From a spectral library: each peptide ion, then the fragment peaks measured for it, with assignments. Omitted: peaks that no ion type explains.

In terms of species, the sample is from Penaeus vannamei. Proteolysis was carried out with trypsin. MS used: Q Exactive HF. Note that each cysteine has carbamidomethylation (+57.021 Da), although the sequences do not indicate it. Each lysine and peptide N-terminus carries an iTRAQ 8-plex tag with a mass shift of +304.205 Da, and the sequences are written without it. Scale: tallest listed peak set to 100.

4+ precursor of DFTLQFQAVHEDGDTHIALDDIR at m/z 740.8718
101.07 (I=11) imm. Q
110.07 (I=86) imm. H
175.12 (I=26) y1
288.20 (I=100) y2
403.23 (I=7) y3
420.23 (I=23) b1
567.30 (I=7) b2
631.34 (I=11) y5
650.34 (I=12) b3-H2O
668.35 (I=19) b3
702.38 (I=42) y6
781.44 (I=13) b4
803.88 (I=11) y14^2
815.46 (I=27) y7
909.49 (I=21) b5
944.44 (I=5) y17-NH3^2
954.45 (I=13) b14^2
995.97 (I=9) b15-H2O^2
1004.98 (I=8) b15^2
1056.56 (I=5) b6
1184.62 (I=5) b7
1255.65 (I=5) b8
1354.74 (I=6) b9
Confidence: near certain, 99%

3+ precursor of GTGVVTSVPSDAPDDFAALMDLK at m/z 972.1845
129.10 (I=5) internal GV-CO
157.10 (I=10) internal GV
169.10 (I=5) internal AP
185.09 (I=11) internal PS
213.09 (I=14) internal PD
282.11 (I=13) internal PSD-H2O
300.12 (I=47) internal PSD
328.11 (I=59) internal PDD
334.14 (I=6) internal DFA
362.23 (I=12) b1
371.16 (I=43) internal PSDA
399.15 (I=9) internal DAPD
451.32 (I=92) y1
463.28 (I=11) b2
475.18 (I=15) internal PDDF
520.30 (I=16) b3
546.22 (I=20) internal PDDFA
564.40 (I=65) y2
583.23 (I=6) internal PSDAPD
591.38 (I=12) a4
617.26 (I=21) internal PDDFAA
619.37 (I=77) b4
679.43 (I=57) y3
718.44 (I=52) b5
801.48 (I=10) b6-H2O
810.47 (I=71) y4
819.49 (I=25) b6
878.53 (I=5) a7
888.51 (I=64) b7-H2O
906.52 (I=46) b7
923.55 (I=46) y5
955.47 (I=7) y15^2
977.60 (I=17) a8
987.58 (I=100) b8-H2O
994.59 (I=41) y6
1005.59 (I=94) b8
1065.63 (I=22) y7
1212.70 (I=9) y8
1304.70 (I=20) b11
1375.74 (I=34) b12
1539.79 (I=20) y11
Confidence: near certain, 99%

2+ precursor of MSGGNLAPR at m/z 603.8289
112.09 (I=9) imm. R-NH3
157.11 (I=4) y1-H2O
158.09 (I=8) y1-NH3
175.12 (I=25) y1
229.09 (I=3) internal GGN
255.14 (I=74) y2-NH3
272.17 (I=44) y2
316.13 (I=5) internal SGGN
326.18 (I=13) y3-NH3
343.21 (I=15) y3
408.25 (I=17) a1
436.25 (I=54) b1
456.29 (I=7) y4
495.29 (I=4) a2
505.27 (I=6) b2-H2O
523.28 (I=13) b2
553.31 (I=6) y5-NH3
570.33 (I=4) y5
580.30 (I=4) b3
594.82 (I=13) precursor-H2O^2
627.36 (I=8) y6
637.32 (I=7) b4
684.38 (I=35) y7
751.37 (I=45) b5
771.41 (I=100) y8
836.46 (I=9) a6
864.45 (I=28) b6
935.49 (I=24) b7
Confidence: near certain, 99%

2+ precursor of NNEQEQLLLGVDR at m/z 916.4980
112.09 (I=9) imm. R-NH3
158.09 (I=14) y1-NH3
175.12 (I=100) y1
273.12 (I=10) y2-NH3
290.14 (I=8) y2
419.25 (I=35) b1
429.21 (I=9) y4-NH3
446.24 (I=28) y4
533.30 (I=12) b2
542.29 (I=5) y5-NH3
559.32 (I=17) y5
634.35 (I=7) a3
662.34 (I=11) b3
672.40 (I=13) y6
785.49 (I=10) y7
790.39 (I=10) b4
907.50 (I=6) precursor-H2O^2
907.98 (I=30) precursor-NH3^2
913.55 (I=13) y8
919.45 (I=11) b5
1042.58 (I=5) y9
1047.50 (I=15) b6
1160.59 (I=10) b7
1170.65 (I=15) y10
1273.66 (I=8) b8
1281.69 (I=7) y11-H2O
1413.72 (I=9) y12
Confidence: near certain, 99%